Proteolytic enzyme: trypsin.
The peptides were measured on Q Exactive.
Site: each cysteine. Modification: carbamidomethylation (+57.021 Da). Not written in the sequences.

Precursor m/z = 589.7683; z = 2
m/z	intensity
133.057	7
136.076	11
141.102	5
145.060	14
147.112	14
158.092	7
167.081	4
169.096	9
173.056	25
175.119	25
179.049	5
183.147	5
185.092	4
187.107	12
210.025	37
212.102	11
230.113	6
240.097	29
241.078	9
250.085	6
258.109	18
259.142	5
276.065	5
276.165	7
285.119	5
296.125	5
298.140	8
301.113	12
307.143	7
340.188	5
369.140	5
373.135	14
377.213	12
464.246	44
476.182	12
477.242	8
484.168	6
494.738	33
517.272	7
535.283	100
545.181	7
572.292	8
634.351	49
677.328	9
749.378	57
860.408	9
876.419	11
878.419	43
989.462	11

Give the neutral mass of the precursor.
The value is 1177.522 Da, the product of (m/z − 1.00728) and 2.

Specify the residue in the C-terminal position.
Arginine, symbol R.

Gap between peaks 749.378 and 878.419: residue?
A gap of 129.041 fits glutamate (E), residue mass 129.043.

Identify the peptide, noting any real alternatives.
(+43.01)-EQEDVASTTR
Assignment confidence: 0.90

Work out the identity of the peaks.
145.060 is a1 | 158.092 is y1-NH3 | 173.056 is b1 | 175.119 is y1 | 230.113 is internal QE-CO | 240.097 is internal QE-H2O | 258.109 is internal QE | 259.142 is y2-NH3 | 276.165 is y2 | 301.113 is b2 | 373.135 is internal QED | 377.213 is y3 | 464.246 is y4 | 494.738 is y9-H2O²⁺ | 517.272 is y5-H2O | 535.283 is y5 | 545.181 is b4 | 634.351 is y6 | 749.378 is y7 | 860.408 is y8-H2O | 878.419 is y8

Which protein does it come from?
E3 UFM1-protein ligase 1 (UFL1, O94874), residues 760 to 769.

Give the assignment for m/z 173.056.
The ion observed at m/z 173.056 is b1. It represents the first residue (E), charge 1+.

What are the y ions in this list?
y1, y2, y3, y4, y5, y6, y7 and y8.

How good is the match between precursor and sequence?
The calculated m/z comes out at 589.7678, for an error of +0.8 ppm.